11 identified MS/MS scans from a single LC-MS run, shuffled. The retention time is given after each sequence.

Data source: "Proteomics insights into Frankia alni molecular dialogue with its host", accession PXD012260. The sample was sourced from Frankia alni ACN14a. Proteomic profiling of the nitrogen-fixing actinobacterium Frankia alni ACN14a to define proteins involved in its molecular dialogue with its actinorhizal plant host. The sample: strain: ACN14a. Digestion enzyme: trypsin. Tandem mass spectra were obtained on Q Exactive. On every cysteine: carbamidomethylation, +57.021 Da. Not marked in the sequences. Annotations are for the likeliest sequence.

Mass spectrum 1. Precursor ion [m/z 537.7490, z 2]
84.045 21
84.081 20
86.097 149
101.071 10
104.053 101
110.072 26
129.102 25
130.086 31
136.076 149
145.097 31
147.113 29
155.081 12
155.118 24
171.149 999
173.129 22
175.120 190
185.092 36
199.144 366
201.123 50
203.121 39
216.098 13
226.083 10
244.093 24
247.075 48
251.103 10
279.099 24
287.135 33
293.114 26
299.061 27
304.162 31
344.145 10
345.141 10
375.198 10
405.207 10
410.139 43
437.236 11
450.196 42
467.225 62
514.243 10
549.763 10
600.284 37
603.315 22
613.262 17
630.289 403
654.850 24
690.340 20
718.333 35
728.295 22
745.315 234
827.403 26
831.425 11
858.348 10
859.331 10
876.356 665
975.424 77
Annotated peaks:
immonium E-H2O	84.045
immonium M	104.053
immonium Y	136.076
a2	171.149
y1	175.120
b2	199.144
internal MD	247.075
internal DY-CO	251.103
internal DY	279.099
y2-NH3	287.135
internal YE	293.114
y2	304.162
internal MDY	410.139
y3-NH3	450.196
y3	467.225
y4-NH3	613.262
y4	630.289
y5-NH3	728.295
y5	745.315
y6-H2O	858.348
y6-NH3	859.331
y6	876.356
y7	975.424
Suggested sequence: VVMDYYER (0.99)
tR = 32.8 min

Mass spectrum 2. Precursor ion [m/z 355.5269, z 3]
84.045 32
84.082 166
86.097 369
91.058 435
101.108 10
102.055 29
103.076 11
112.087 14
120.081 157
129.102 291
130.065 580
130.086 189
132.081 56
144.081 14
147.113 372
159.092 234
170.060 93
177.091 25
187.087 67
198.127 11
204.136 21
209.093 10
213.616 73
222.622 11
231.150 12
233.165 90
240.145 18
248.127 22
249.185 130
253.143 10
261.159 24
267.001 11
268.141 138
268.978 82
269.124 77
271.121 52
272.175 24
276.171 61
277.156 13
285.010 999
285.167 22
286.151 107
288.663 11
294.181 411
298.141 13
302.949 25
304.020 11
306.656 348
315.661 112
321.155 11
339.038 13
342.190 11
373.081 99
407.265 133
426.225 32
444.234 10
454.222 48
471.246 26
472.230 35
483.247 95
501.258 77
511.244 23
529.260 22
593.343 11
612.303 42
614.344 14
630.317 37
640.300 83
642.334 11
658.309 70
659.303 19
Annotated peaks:
immonium E-H2O	84.045
immonium K-NH3	84.082
immonium L/I	86.097
immonium K	101.108
a1	102.055
immonium R-NH3	112.087
immonium F	120.081
y1-H2O	129.102
y1-NH3	130.086
y1	147.113
immonium W	159.092
y3(2+)	204.136
b2-H2O	268.141
b2-NH3	269.124
y2-H2O	276.171
y2-NH3	277.156
b2	286.151
y4-NH3(2+)	288.663
y2	294.181
y3	407.265
a3	444.234
b3-H2O	454.222
b3	472.230
y4	593.343
a4	630.317
b4-H2O	640.300
b4	658.309
Suggested sequence: ERWWIFK (0.99)
tR = 50.7 min

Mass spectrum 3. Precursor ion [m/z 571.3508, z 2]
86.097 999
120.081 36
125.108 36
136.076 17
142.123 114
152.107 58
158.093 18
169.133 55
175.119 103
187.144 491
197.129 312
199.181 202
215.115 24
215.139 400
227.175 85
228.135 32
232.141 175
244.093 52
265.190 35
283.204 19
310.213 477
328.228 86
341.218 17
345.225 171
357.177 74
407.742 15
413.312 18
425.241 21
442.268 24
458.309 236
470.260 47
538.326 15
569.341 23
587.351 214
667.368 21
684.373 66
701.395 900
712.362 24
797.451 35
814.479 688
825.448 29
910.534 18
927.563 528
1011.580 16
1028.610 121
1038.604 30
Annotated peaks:
immonium L/I	86.097
y1-NH3	158.093
y1	175.119
a2	187.144
b2-H2O	197.129
internal LL-CO	199.181
y2-NH3	215.115
b2	215.139
internal LL	227.175
internal LN	228.135
y2	232.141
internal NE	244.093
b3-H2O	310.213
internal LLN	341.218
y3	345.225
internal LNE	357.177
y7(2+)	407.742
internal TLLN	442.268
y4	458.309
internal LLNE	470.260
b5-NH3	538.326
y5-H2O	569.341
y5	587.351
b6-NH3	667.368
y6-NH3	684.373
y6	701.395
y7-NH3	797.451
y7	814.479
y8-NH3	910.534
y8	927.563
y9-NH3	1011.580
y9	1028.610
Suggested sequence: LTLLNEILGR (0.99)
tR = 58.2 min

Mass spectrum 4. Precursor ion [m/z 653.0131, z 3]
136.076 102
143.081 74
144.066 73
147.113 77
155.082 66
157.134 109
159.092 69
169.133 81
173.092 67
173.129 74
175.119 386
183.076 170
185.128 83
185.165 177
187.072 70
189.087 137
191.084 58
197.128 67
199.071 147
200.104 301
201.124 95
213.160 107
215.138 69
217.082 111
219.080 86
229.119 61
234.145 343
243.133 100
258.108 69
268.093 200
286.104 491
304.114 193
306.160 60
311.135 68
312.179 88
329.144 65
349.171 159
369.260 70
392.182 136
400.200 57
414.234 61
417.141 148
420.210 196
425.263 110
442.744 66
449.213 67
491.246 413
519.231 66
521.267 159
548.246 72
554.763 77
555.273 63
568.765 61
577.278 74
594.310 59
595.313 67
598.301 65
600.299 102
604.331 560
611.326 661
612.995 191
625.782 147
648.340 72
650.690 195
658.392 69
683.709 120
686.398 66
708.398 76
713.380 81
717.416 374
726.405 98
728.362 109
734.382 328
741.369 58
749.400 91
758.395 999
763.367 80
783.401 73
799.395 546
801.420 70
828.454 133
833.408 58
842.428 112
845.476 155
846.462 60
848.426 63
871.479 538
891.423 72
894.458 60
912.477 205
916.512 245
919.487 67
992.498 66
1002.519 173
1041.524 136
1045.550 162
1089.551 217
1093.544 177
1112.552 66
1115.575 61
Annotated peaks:
y1	147.113
b2-NH3	183.076
b2	200.104
y2	234.145
internal AAD	258.108
internal EAQ-H2O	311.135
internal EAQ	329.144
y3	349.171
b8(2+)	400.200
y8-H2O(2+)	414.234
y4	420.210
y5	491.246
b10(2+)	521.267
b6-H2O	595.313
y6	604.331
y7	717.416
b7	728.362
b8	799.395
y8-NH3	828.454
y8	845.476
b9	912.477
y9	916.512
b10	1041.524
y10	1045.550
b11	1112.552
Suggested sequence: AQGKLDDALEAQILAADSK (0.99)
tR = 47.6 min

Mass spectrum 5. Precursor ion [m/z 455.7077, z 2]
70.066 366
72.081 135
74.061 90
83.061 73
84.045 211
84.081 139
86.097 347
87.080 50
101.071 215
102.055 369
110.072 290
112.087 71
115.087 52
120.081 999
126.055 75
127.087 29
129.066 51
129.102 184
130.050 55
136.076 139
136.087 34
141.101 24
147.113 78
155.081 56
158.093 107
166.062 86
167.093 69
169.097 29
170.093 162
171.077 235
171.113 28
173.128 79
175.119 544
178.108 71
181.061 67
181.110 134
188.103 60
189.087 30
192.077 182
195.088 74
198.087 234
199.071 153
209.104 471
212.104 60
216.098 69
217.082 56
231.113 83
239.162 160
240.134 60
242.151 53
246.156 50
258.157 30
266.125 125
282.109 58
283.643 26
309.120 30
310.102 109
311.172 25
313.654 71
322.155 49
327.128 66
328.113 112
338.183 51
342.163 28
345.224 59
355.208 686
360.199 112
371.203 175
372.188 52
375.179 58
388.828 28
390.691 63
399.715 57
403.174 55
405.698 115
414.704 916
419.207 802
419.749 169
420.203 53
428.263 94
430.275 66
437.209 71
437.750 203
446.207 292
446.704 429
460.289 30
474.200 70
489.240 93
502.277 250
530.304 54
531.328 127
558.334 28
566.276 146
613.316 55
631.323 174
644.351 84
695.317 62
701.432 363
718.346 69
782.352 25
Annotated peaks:
immonium P	70.066
immonium E-H2O	84.045
a1	101.071
immonium E	102.055
immonium R-NH3	112.087
immonium F	120.081
y1-NH3	158.093
y1	175.119
a2	188.103
b2-H2O	198.087
b2-NH3	199.071
b2	216.098
y2-CH4SO	258.157
y4(2+)	283.643
y2	322.155
b3-H2O	327.128
b3-NH3	328.113
y3-CH4SO	355.208
y3	419.207
precursor-H2O(2+)	446.704
b4-H2O	474.200
y4-CH4SO	502.277
y4	566.276
y5-CH4SO	631.323
y5	695.317
y6	782.352
Suggested sequence: QSEFPM[+15.9949]R (0.99)
tR = 19.0 min

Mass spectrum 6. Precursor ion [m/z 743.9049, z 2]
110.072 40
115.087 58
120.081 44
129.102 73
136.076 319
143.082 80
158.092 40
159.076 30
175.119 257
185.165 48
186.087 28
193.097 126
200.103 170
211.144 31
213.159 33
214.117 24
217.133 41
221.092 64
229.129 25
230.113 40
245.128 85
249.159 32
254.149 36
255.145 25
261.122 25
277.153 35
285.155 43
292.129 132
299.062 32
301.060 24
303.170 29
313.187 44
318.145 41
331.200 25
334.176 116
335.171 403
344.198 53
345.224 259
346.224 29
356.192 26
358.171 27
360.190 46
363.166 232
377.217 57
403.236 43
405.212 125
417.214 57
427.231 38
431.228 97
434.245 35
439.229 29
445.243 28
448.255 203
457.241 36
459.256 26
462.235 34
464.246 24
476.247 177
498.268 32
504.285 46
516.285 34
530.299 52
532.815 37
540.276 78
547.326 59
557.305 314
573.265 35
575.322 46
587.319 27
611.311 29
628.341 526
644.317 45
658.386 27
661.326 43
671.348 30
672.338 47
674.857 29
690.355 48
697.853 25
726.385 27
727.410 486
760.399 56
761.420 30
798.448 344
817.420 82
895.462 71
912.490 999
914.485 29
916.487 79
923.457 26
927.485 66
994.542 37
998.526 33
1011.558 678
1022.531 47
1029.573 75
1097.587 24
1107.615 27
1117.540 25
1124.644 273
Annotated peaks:
a2	115.087
immonium Y	136.076
b2	143.082
y1-NH3	158.092
y1	175.119
internal LV-CO	185.165
internal NA	186.087
internal GY-CO	193.097
b3	200.103
internal LV	213.159
internal VN	214.117
internal GY	221.092
internal YL-CO	249.159
internal YL	277.153
internal VNA	285.155
internal AGY	292.129
internal GYL	334.176
a4	335.171
y3	345.224
internal NAVA	356.192
b4	363.166
internal AGYL	405.212
a5	448.255
b5	476.247
y5-NH3	540.276
a6	547.326
y5	557.305
b6	575.322
y6-NH3	611.311
y6	628.341
b7-H2O	671.348
b7-NH3	672.338
y7	727.410
b8	760.399
y8	798.448
y9-NH3	895.462
y9	912.490
y10	1011.558
y11-NH3	1107.615
y11	1124.644
Suggested sequence: AAGYLVNAVAPDAVR (0.99)
tR = 45.5 min

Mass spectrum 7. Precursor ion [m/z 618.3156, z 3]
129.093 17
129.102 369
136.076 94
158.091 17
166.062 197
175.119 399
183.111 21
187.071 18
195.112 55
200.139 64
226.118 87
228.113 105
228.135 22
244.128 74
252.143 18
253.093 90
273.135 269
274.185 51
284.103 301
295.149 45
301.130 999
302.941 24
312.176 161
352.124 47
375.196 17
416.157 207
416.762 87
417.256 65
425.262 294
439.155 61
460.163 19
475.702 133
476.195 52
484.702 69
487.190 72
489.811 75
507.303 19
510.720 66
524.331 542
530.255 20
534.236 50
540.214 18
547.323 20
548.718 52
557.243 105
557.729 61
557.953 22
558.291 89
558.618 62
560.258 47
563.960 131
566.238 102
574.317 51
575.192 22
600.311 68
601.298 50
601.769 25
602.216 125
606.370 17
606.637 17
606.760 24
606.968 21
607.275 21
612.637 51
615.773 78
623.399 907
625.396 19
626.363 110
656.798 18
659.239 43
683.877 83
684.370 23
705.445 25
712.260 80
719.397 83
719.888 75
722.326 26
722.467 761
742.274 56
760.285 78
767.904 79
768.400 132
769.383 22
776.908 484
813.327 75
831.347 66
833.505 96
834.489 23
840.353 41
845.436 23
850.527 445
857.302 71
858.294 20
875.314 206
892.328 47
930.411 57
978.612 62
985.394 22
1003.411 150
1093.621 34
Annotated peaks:
immonium Y	136.076
y1-NH3	158.091
y1	175.119
internal DA	187.071
internal QV-CO	200.139
internal QV	228.135
internal DK	244.128
internal HD	253.093
a2	273.135
y2-NH3	295.149
b2	301.130
y2	312.176
b3	416.157
y7-NH3(2+)	417.256
y3	425.262
internal HDAD	439.155
b4	487.190
y8(2+)	489.811
y4-NH3	507.303
y4	524.331
y9(2+)	547.323
b10-NH3(2+)	557.729
y15(3+)	563.960
b10(2+)	566.238
b5	602.216
y5-NH3	606.370
b11-H2O(2+)	606.760
precursor-NH3(3+)	612.637
b11(2+)	615.773
y5	623.399
y11(2+)	626.363
b12-NH3(2+)	656.798
b6	659.239
y12(2+)	683.877
y6-NH3	705.445
y13(2+)	719.397
y6	722.467
b7-H2O	742.274
b7	760.285
y14-H2O(2+)	767.904
y14-NH3(2+)	768.400
y14(2+)	776.908
y7-NH3	833.505
y15(2+)	845.436
y7	850.527
b8-H2O	857.302
b8	875.314
y8	978.612
b9-H2O	985.394
b9	1003.411
Suggested sequence: YHDADGTDKQVVVIHR (0.99)
tR = 18.6 min

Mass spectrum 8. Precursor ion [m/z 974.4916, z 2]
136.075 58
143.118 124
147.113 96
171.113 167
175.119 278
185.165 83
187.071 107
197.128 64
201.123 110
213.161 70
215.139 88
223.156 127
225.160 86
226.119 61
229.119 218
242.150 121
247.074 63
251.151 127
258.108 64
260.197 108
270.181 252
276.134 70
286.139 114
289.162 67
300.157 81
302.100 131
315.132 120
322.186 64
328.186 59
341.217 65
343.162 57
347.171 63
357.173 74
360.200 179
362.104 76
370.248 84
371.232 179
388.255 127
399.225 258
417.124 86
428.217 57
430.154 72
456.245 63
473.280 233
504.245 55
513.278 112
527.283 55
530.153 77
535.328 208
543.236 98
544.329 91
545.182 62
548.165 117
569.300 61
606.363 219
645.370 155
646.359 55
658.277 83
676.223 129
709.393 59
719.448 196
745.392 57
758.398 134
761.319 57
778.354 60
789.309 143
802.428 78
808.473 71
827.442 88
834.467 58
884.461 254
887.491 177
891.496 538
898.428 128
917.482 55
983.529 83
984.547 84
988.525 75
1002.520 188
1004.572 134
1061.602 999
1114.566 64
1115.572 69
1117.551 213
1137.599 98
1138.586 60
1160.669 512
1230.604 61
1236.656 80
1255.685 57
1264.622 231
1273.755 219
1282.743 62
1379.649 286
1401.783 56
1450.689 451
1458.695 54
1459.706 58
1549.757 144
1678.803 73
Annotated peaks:
a2	143.118
b2	171.113
y1	175.119
b3	270.181
internal VAD	286.139
y2	289.162
internal EVA	300.157
internal VEV	328.186
y3	360.200
a4	371.232
b4	399.225
y4	473.280
y5	544.329
y6	645.370
y8	887.491
y9	1002.520
y10	1117.551
y11	1264.622
y12	1379.649
y13	1450.689
y14	1549.757
y15	1678.803
Suggested sequence: GLVEVADFDDELTALANR (0.99)
tR = 59.0 min

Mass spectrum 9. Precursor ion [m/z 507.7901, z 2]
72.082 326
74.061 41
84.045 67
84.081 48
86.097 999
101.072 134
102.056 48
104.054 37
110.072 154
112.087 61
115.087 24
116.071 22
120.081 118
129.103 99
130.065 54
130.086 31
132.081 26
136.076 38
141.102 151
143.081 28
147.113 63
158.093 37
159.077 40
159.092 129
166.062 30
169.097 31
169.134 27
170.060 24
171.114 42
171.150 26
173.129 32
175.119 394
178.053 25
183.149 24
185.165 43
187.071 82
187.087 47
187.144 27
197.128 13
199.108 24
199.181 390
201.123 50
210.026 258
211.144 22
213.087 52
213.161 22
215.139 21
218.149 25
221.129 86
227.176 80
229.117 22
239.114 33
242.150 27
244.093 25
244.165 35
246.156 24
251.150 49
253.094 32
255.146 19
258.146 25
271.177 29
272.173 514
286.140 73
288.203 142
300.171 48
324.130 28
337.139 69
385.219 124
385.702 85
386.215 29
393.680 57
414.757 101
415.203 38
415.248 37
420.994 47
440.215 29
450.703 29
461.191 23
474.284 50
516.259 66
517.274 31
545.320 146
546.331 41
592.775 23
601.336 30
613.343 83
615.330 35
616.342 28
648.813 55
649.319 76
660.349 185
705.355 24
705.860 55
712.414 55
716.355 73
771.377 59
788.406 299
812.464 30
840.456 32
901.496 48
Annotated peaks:
immonium Q-NH3	84.045
immonium L/I	86.097
immonium Q	101.072
immonium R-NH3	112.087
y1-NH3	158.093
immonium W	159.092
y1	175.119
a2	199.181
b2	227.176
y2-NH3	271.177
y2	288.203
y6-H2O(2+)	385.702
y3	474.284
y4	545.320
y5	660.349
y6-NH3	771.377
y6	788.406
a7	812.464
b7	840.456
y7	901.496
Suggested sequence: LLQDAWIR (0.99)
tR = 46.6 min

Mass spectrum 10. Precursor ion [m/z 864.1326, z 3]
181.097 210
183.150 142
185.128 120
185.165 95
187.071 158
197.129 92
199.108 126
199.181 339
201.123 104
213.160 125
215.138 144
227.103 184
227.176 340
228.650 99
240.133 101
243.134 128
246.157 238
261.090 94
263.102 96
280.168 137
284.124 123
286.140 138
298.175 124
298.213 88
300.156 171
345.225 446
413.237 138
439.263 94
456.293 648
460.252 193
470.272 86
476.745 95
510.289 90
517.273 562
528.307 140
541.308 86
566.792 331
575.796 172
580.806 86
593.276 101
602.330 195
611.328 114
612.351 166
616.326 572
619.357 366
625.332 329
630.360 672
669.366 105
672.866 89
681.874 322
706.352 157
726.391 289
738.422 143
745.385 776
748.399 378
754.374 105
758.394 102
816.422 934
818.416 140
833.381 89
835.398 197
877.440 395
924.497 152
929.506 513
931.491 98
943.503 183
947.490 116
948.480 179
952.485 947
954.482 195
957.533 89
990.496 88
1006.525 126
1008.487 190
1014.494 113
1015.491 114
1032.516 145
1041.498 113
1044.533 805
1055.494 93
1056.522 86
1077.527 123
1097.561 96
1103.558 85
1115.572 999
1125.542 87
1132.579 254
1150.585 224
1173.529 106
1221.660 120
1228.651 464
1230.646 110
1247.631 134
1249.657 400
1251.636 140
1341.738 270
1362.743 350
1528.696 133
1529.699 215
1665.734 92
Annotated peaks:
internal PT-H2O	181.097
internal LA	185.128
internal VL-CO	185.165
internal AD	187.071
internal PT	199.108
internal LL-CO	199.181
internal TV	201.123
internal VL	213.160
internal IE-CO	215.138
internal PE	227.103
internal LL	227.176
internal IE	243.134
y2	246.157
internal PTV-H2O	280.168
internal GPE	284.124
internal DLG	286.140
internal PTV	298.175
internal LLA	298.213
internal LAD	300.156
y3	345.225
internal LLAD	413.237
y4	460.252
b4	470.272
b10(2+)	476.745
y5	517.273
b5	541.308
b12-H2O(2+)	566.792
b12(2+)	575.796
b6	612.351
b13-H2O(2+)	616.326
b13(2+)	625.332
y6	630.360
b7	669.366
b14-H2O(2+)	672.866
b14(2+)	681.874
b8	726.391
b15(2+)	738.422
y7	745.385
y8	816.422
y18-NH3(2+)	924.497
y9	929.506
b10	952.485
b11-NH3	1032.516
y10	1044.533
y11-H2O	1097.561
y11	1115.572
b12-H2O	1132.579
b12	1150.585
a13	1221.660
y12	1228.651
b13	1249.657
y13	1341.738
b14	1362.743
Suggested sequence: ARIEAAGGPEPTVLLADLADLGDVAR (0.99)
tR = 59.2 min

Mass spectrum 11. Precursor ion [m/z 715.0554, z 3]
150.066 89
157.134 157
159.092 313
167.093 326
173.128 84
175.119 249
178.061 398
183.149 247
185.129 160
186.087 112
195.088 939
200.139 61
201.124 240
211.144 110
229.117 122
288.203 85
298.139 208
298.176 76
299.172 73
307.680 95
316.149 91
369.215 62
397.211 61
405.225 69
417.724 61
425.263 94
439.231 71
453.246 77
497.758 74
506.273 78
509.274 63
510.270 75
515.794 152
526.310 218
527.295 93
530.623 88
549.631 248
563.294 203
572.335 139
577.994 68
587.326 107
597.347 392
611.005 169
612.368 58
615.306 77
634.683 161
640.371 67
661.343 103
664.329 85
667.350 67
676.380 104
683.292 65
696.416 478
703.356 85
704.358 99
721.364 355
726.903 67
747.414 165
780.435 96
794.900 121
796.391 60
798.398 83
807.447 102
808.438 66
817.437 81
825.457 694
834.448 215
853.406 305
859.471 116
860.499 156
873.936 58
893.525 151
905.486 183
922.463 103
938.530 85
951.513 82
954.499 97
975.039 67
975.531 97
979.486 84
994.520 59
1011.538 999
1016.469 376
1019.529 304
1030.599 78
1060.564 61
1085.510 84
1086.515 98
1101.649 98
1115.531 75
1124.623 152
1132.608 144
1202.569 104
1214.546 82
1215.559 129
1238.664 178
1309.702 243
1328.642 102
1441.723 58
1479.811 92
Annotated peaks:
internal IA-CO	157.134
immonium W	159.092
a2	167.093
internal IS-CO	173.128
y1	175.119
internal PI-CO	183.149
internal IA	185.129
internal AN	186.087
b2	195.088
internal IS	201.124
internal PI	211.144
internal EV	229.117
y2	288.203
internal PIS	298.176
internal IAN	299.172
internal PISA	369.215
b4	405.225
b9(2+)	417.724
y3	425.263
b10(2+)	453.246
y8-NH3(2+)	497.758
y8(2+)	506.273
b11(2+)	510.270
y4	526.310
b6	563.294
y5	597.347
y6	696.416
b8-H2O	703.356
b8	721.364
y7-H2O	807.447
y7-NH3	808.438
y7	825.457
b9	834.448
b10	905.486
y18(2+)	975.039
y8-NH3	994.520
y8	1011.538
b11	1019.529
y9	1124.623
b12	1132.608
y10	1238.664
y11	1309.702
y13	1479.811
Suggested sequence: GHPISATGIANIWEVATHLR (0.99)
tR = 54.8 min